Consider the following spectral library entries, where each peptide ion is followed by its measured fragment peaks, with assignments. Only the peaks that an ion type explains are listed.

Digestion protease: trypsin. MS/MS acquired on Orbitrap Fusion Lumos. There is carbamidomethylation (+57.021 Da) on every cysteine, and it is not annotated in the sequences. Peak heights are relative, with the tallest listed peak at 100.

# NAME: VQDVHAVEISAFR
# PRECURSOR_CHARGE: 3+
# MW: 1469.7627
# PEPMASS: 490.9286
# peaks
110.071, 28 (H immonium)
120.080, 5 (F immonium)
175.119, 13 (y1)
181.108, 3 (internal HA-CO)
201.123, 3 (internal IS)
209.103, 11 (internal HA)
209.140, 3 (internal VH-CO)
211.108, 9 (b2-NH3)
228.133, 11 (b2)
237.134, 9 (internal VH)
244.092, 9 (internal QD)
305.160, 7 (y2-NH3)
308.172, 9 (internal VHA)
322.186, 7 (y2)
325.151, 3 (b3-H2O)
343.160, 9 (b3)
352.160, 22 (internal DVH)
393.224, 12 (y3)
423.197, 13 (internal DVHA)
437.214, 3 (internal HAVE)
480.257, 57 (y4)
579.286, 19 (b5)
593.339, 37 (y5)
633.298, 6 (b6-NH3)
650.325, 7 (b6)
704.369, 6 (y6-H2O)
721.397, 4 (a7)
722.382, 65 (y6)
749.393, 4 (b7)
821.450, 76 (y7)
874.478, 2 (y8-H2O)
878.437, 12 (b8)
892.487, 100 (y8)
1029.545, 87 (y9)
1128.613, 11 (y10)
1243.641, 28 (y11)
1354.677, 92 (y12-NH3)
1371.701, 16 (y12)
Certainty: 99%

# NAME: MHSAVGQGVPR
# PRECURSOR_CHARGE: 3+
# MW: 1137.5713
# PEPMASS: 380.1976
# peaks
101.071, 15 (Q immonium)
110.071, 26 (H immonium)
175.119, 33 (y1)
225.100, 9 (internal HS)
255.145, 32 (y2-NH3)
269.105, 34 (b2)
272.171, 61 (y2)
356.139, 19 (b3)
409.163, 22 (b4-H2O)
427.174, 19 (b4)
428.261, 100 (y4)
539.294, 13 (y5-NH3)
Certainty: 99%